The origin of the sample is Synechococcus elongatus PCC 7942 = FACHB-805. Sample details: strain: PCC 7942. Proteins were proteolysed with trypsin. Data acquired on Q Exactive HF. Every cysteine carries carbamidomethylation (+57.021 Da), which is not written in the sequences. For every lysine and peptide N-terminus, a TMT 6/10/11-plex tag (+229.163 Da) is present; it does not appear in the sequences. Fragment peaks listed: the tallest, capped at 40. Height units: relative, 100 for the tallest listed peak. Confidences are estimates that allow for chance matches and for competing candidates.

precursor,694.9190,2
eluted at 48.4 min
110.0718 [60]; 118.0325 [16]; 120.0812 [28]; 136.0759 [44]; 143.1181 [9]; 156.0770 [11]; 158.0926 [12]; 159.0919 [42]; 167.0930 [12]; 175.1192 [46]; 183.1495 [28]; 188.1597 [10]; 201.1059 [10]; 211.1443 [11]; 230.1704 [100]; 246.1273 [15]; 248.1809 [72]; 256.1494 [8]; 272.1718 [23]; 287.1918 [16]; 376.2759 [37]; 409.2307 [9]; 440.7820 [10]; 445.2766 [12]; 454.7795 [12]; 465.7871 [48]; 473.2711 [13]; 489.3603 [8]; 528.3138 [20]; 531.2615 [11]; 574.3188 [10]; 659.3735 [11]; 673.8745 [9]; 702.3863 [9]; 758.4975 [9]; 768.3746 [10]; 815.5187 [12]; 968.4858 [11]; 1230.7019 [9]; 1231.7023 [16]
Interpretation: GWTGPATIK (0.99)
PTMs: only the fixed ones; Chemical formula: C59[13C]8H107N13[15N]2O16; Mass error: +0.4 ppm; Explained intensity: 30%; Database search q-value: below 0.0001; Taxon: Synechococcus elongatus; Neutral mass: 1387.823 Da
Fragment ions:
intact tag	230.1704
imm(W)	159.0919
y1	376.2759
b1	287.1918
b2	473.2711
y6	815.5187
a2	445.2766
b3	574.3188
y5	758.4975
y2	489.3603